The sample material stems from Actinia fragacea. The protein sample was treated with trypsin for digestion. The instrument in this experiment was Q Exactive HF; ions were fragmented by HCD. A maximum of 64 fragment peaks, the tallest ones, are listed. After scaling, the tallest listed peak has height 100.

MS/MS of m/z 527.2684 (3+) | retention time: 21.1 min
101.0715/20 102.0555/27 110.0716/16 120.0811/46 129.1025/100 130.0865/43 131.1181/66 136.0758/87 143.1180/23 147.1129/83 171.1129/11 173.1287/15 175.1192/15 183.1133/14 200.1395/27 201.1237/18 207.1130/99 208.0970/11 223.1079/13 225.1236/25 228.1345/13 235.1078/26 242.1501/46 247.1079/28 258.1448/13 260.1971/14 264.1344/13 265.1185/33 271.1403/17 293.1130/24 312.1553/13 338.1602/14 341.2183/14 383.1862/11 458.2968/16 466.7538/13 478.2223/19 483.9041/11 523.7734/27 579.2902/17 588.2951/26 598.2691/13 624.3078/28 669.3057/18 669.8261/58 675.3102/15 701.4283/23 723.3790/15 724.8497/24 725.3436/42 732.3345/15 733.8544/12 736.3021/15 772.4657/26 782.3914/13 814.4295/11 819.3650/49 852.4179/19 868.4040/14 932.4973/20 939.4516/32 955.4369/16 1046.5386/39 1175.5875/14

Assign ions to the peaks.
y1 +K at 147.1129, y2 +I at 260.1971, y4 +PT at 458.2968, y6 +SR at 701.4283, y7 +A at 772.4657, y8 +C[+57.0215] at 932.4973, y8++ at 466.7538, y9 +N at 1046.5386, y9++ at 523.7734, y10 +E at 1175.5875, y10++ at 588.2951, y11++ +Y at 669.8261, y12++ +Q at 733.8544, b2 +IQ at 242.1501, y1-H2O at 129.1025, y1-NH3 at 130.0865, y10-H2O++ at 579.2902, y12-H2O++ at 724.8497, y12-NH3++ at 725.3436, b2-NH3 at 225.1236, immonium Q at 101.0715, immonium E at 102.0555, immonium Y at 136.0758

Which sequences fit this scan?
#1 IQYENC[+57.0215]ASRPTIK (confidence 99%)

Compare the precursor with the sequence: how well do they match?
Calculated m/z 527.2681 implies an error of +0.6 ppm.

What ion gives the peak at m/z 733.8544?
m/z 733.8544 is due to y12++, that is, the last 12 residues (QYENCASRPTIK), charge 2+.

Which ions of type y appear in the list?
y1, y2, y4, y6, y7, y8, y9, y10, y11 and y12.